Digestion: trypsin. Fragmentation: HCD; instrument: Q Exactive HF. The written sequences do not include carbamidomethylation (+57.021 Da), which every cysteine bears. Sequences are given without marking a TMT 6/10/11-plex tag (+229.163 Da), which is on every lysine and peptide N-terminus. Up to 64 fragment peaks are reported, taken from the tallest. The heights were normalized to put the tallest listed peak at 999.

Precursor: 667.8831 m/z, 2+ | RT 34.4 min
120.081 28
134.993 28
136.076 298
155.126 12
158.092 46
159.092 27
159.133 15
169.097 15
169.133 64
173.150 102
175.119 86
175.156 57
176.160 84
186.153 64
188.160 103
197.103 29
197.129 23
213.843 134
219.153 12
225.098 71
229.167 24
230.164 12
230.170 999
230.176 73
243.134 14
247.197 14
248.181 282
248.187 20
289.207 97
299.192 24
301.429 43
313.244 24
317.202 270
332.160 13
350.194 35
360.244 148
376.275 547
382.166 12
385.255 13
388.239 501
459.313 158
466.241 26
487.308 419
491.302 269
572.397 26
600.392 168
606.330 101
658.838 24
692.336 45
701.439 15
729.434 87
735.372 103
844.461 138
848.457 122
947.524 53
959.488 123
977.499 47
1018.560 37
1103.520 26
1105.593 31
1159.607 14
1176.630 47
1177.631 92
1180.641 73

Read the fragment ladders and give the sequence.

Since the precursor at m/z 667.8831 has charge 2+, its neutral mass is 1333.752 Da.

y ions: C-terminus first, starting mass water plus a proton (19.018):
y1 376.275: +357.257 = K(+229.16)
y2 491.302: +115.027 = D
y3 606.330: +115.028 = D
y4 735.372: +129.042 = E
y5 848.457: +113.085 = L/I
y6 947.524: +99.067 = V
y7 1018.560: +71.036 = A
Spacing between the final y ion and MH+: 316.20 = S with the terminal +229.16

b series | from N-terminus | start H+ (1.007):
b1 317.202: +316.195 = S with the terminal +229.16
b2 388.239: +71.037 = A
b3 487.308: +99.069 = V
b4 600.392: +113.084 = L/I
b5 729.434: +129.042 = E
b6 844.461: +115.027 = D
b7 959.488: +115.027 = D
Interval from the last b ion to the full peptide (MH+ less H2O): 357.26 = K(+229.16)

The peptide matched here is SAVLEDDK; its mass is calculated as 1333.749 Da. The masses do not tell L from I, so that choice is not read from the ladders.

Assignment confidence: 99%
Interpreted peaks: 376.275 -> y1, 491.302 -> y2, 606.330 -> y3, 735.372 -> y4, 848.457 -> y5, 947.524 -> y6, 1018.560 -> y7, 317.202 -> b1, 388.239 -> b2, 487.308 -> b3, 600.392 -> b4, 729.434 -> b5, 844.461 -> b6, 959.488 -> b7, 289.207 -> a1, 360.244 -> a2, 459.313 -> a3, 572.397 -> a4, 701.439 -> a5, 243.134 -> LE internal, 230.170 -> cleaved tag